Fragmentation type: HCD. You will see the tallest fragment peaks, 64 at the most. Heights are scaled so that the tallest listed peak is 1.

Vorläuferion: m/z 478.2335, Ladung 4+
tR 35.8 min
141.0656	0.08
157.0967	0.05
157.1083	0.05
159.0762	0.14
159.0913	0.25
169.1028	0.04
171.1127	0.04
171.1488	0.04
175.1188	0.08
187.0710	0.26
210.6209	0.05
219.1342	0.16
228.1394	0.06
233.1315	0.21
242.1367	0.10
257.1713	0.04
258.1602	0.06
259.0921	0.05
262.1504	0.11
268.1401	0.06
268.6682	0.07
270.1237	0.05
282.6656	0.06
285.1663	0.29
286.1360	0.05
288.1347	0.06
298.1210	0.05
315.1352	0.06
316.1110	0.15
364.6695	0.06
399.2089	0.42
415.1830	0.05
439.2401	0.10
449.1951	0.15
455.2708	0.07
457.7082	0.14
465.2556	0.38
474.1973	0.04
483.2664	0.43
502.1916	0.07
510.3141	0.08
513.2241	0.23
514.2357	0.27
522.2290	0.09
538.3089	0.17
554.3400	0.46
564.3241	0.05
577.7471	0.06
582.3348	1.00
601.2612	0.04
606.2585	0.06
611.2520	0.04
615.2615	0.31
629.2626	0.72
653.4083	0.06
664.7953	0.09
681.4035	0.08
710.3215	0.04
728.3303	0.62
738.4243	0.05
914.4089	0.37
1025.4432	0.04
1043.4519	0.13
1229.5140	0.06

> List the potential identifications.
RQPTVVGEEWVDDHSR - firm

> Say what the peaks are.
[(175.1188, "y1 +R"), (262.1504, "y2 +S"), (399.2089, "y3 +H"), (514.2357, "y4 +D"), (629.2626, "y5 +D"), (315.1352, "y5 2+"), (728.3303, "y6 +V"), (364.6695, "y6 2+"), (914.4089, "y7 +W"), (457.7082, "y7 2+"), (1043.4519, "y8 +E"), (522.2290, "y8 2+"), (1229.5140, "y10 +GE"), (615.2615, "y10 2+"), (664.7953, "y11 2+ +V"), (285.1663, "b2 +RQ"), (483.2664, "b4 +PT"), (242.1367, "b4 2+"), (582.3348, "b5 +V"), (681.4035, "b6 +V"), (738.4243, "b7 +G"), (157.1083, "y1-H2O"), (611.2520, "y5-H2O"), (710.3215, "y6-H2O"), (449.1951, "y7-NH3 2+"), (1025.4432, "y8-H2O"), (513.2241, "y8-H2O 2+"), (577.7471, "y9-H2O 2+"), (606.2585, "y10-H2O 2+"), (268.1401, "b2-NH3"), (465.2556, "b4-H2O"), (233.1315, "b4-H2O 2+"), (564.3241, "b5-H2O"), (282.6656, "b5-H2O 2+"), (257.1713, "a2"), (455.2708, "a4"), (554.3400, "a5"), (653.4083, "a6"), (157.0967, "int. VG"), (159.0762, "int. GE-CO"), (187.0710, "int. GE"), (259.0921, "int. EE"), (316.1110, "int. GEE"), (415.1830, "int. VGEE"), (502.1916, "int. GEEW"), (159.0913, "immonium W")]

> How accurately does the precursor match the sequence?
By calculation the m/z is 478.2342, which means an error of -1.5 ppm.